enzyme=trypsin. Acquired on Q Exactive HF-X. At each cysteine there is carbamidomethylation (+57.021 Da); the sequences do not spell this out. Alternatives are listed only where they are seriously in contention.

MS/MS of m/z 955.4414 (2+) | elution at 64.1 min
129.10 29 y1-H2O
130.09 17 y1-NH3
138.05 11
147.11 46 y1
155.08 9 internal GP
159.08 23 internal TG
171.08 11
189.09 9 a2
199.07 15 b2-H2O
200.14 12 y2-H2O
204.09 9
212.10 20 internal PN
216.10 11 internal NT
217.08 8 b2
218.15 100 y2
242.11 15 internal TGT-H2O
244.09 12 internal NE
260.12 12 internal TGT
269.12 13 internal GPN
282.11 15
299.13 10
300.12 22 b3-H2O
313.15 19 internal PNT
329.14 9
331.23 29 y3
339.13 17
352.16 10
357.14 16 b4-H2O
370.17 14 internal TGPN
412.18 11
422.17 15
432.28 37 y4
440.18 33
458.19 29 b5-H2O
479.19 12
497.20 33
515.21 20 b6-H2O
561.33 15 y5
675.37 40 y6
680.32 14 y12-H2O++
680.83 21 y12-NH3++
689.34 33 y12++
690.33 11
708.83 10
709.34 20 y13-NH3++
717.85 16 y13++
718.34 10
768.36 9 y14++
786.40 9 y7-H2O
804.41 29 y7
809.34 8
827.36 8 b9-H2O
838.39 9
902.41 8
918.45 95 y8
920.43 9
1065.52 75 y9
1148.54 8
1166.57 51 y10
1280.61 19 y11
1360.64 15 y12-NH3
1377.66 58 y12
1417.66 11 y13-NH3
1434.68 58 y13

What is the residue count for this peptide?
Residue count: 18.

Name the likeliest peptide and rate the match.
ESTGTGPNTFNENETIAK
Confidence in the match: 0.99

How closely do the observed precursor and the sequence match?
theoretical_mz=955.4423; error=-1.0 ppm.